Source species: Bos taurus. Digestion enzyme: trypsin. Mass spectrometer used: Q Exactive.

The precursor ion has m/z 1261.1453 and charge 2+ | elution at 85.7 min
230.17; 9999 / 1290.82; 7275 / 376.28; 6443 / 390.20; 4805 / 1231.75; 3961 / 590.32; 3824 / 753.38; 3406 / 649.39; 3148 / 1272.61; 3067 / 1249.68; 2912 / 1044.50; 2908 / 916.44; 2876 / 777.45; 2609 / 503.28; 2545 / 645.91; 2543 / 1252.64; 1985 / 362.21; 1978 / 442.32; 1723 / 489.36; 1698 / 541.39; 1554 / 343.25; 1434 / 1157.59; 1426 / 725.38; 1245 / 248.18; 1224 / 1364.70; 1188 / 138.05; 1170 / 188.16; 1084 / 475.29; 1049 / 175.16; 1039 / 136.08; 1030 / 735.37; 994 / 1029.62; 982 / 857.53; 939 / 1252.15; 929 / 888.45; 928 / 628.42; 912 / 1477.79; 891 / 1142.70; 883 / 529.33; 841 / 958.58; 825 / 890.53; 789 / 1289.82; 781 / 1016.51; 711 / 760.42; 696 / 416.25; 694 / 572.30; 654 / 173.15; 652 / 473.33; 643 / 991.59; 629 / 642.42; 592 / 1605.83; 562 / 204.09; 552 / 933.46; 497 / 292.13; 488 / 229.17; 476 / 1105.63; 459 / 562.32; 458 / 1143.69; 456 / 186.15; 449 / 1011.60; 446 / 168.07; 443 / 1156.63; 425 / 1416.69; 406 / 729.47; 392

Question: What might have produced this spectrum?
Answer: [+229.1629]-C[+57.0215]LSYYQLDGSNTIQC[+57.0215]IK[+229.1629]
Match confidence: 99%

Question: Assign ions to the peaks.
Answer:
| m/z | ion |
|---|---|
| 136.08 | immonium Y |
| 230.17 | intact tag |
| 292.13 | internal YQ |
| 362.21 | a1+ |
| 376.28 | y1+ |
| 390.20 | b1+ |
| 475.29 | a2+ |
| 489.36 | y2+ |
| 503.28 | b2+ |
| 562.32 | a3+ |
| 572.30 | b3-H2O+ |
| 590.32 | b3+ |
| 649.39 | y3+ |
| 725.38 | a4+ |
| 735.37 | b4-H2O+ |
| 753.38 | b4+ |
| 760.42 | y4-NH3+ |
| 777.45 | y4+ |
| 888.45 | a5+ |
| 890.53 | y5+ |
| 916.44 | b5+ |
| 991.59 | y6+ |
| 1016.51 | a6+ |
| 1044.50 | b6+ |
| 1105.63 | y7+ |
| 1157.59 | b7+ |
| 1249.68 | y9+ |
| 1252.64 | precursor-NH3++ |
| 1272.61 | b8+ |
| 1364.70 | y10+ |
| 1477.79 | y11+ |
| 1605.83 | y12+ |

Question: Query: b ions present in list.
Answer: b1, b2, b3, b4, b5, b6, b7 and b8.

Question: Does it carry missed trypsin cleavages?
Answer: No site was missed.

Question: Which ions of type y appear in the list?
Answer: y1, y2, y3, y4, y5, y6, y7, y9, y10, y11 and y12.

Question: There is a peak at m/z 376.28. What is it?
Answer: It is y1+ at m/z 376.28: the last residue (K), charge 1+.